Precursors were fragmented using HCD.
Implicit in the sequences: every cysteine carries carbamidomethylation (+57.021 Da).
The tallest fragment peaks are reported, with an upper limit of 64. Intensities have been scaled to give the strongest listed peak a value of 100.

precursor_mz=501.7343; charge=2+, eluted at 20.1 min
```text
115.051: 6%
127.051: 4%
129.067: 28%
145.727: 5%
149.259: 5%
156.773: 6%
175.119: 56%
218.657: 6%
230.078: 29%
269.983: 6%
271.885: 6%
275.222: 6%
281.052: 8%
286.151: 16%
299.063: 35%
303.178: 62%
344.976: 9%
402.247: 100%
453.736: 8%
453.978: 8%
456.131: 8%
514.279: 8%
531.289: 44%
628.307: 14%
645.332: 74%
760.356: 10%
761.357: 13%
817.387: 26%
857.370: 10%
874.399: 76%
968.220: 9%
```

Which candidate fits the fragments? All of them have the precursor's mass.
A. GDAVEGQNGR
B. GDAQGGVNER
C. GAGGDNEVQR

C, that is, GAGGDNEVQR.

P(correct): 0.99
What each peak is: 115.051 [internal GG] | 129.067 [b2] | 175.119 [y1] | 230.078 [internal DN] | 286.151 [y2-NH3] | 303.178 [y2] | 402.247 [y3] | 531.289 [y4] | 628.307 [y5-NH3] | 645.332 [y5] | 760.356 [y6] | 817.387 [y7] | 857.370 [y8-NH3] | 874.399 [y8]